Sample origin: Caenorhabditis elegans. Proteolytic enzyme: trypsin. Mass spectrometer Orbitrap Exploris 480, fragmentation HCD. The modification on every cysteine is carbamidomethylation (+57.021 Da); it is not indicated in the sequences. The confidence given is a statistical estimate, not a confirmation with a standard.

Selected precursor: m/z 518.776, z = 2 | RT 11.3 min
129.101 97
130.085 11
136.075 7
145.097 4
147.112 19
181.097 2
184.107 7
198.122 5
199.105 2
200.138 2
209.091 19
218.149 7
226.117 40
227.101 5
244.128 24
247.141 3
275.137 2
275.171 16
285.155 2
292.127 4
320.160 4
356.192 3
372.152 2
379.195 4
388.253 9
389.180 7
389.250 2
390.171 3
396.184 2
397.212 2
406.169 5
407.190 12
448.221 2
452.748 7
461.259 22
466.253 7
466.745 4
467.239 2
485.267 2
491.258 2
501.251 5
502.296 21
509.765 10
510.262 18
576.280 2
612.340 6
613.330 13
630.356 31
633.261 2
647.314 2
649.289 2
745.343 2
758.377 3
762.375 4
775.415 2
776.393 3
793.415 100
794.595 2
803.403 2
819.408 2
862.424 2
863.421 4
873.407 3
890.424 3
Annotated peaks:
y1	147.112
y2	218.149
y3	275.171
y4	388.253
y5	502.296
y6	630.356
y7	793.415
y7 2+	397.212
y8 2+	461.259
b2	244.128
b3	407.190
b5	649.289
b6	762.375
b8	890.424
y1-H2O	129.101
y1-NH3	130.085
y2-H2O	200.138
y5-NH3	485.267
y6-NH3	613.330
y7-NH3	776.393
y8-NH3 2+	452.748
b2-H2O	226.117
b2-NH3	227.101
b3-H2O	389.180
b6-NH3	745.343
b8-NH3	873.407
a3	379.195
parent-H2O 2+	509.765
parent-NH3 2+	510.262
int. NLG	285.155
int. YQ	292.127
int. QNL	356.192
int. YQN	406.169
Imm-Y	136.075
Putative IDs:
  DKYQNLGAK | 0.99
Molecular formula: C45H73N13O15; Calculated monoisotopic mass: 1035.5349 Da; Bonds covered: 8 of 8; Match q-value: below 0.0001; From protein: Chaperonin homolog Hsp-60, mitochondrial (hsp-60, P50140); Protein's organism: Caenorhabditis elegans